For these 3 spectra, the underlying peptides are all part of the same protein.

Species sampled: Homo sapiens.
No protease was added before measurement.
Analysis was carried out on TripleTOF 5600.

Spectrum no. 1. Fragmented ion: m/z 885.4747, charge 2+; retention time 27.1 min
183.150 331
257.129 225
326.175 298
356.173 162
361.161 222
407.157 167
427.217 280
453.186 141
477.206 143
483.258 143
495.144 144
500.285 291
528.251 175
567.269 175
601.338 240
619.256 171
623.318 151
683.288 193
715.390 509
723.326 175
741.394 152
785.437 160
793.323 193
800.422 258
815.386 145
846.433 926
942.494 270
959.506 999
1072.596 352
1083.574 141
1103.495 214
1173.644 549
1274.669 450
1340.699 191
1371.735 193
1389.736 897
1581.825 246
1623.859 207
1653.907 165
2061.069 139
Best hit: AVPIDTTIIMNGRQIQ
Estimated probability: 90%
Ion assignments:
601.338 y5+
715.390 y6+
846.433 y7+
959.506 y8+
1072.596 y9+
1173.644 y10+
1274.669 y11+
1389.736 y12+
800.422 y14++
1623.859 b15+
942.494 y8-NH3+
1581.825 y14-H2O+
427.217 internal-PIDT

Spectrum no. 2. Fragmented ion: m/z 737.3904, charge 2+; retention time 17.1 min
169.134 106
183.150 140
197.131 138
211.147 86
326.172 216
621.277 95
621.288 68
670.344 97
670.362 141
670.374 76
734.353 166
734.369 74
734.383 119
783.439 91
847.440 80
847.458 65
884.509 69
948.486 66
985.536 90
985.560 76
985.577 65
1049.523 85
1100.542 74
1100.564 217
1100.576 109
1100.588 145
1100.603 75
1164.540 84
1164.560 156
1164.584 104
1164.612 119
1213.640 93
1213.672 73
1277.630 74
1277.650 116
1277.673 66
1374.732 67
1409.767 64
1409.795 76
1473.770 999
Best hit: VPIDTTIIM[Oxidation]NGRQ
Estimated probability: 99%
Ion assignments:
621.277 y5+
734.369 y6+
847.440 y7+
948.486 y8+
1049.523 y9+
1164.560 y10+
1277.650 y11+
1374.732 y12+
197.131 b2+
670.362 y6-CH4SO+
985.536 y9-CH4SO+
1100.564 y10-CH4SO+
169.134 a2+
1473.770 parent+

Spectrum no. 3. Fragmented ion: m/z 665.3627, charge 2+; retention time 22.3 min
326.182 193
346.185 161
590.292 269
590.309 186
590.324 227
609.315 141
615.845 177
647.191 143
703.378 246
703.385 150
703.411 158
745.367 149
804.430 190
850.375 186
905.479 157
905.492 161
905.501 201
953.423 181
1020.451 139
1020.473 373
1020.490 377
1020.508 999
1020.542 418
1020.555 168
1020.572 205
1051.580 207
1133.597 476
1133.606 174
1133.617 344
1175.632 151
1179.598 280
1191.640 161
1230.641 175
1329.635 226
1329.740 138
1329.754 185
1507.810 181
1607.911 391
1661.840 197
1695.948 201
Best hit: VPIDTTIIMNGR
Estimated probability: 99%
Ion assignments:
346.185 y3+
590.309 y5+
703.385 y6+
804.430 y7+
905.492 y8+
1020.508 y9+
1133.597 y10+
1230.641 y11+
609.315 b6-H2O+

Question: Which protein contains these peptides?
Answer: Disintegrin and metalloproteinase domain-containing protein 19 (ADAM19, Q9H013).

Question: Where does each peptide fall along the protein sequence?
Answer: AVPIDTTIIMNGRQIQ (589-604), VPIDTTIIMNGR (590-601), VPIDTTIIMNGRQ (590-602).

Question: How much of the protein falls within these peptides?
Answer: The peptides include 16 of the 955 residues of the protein (2%).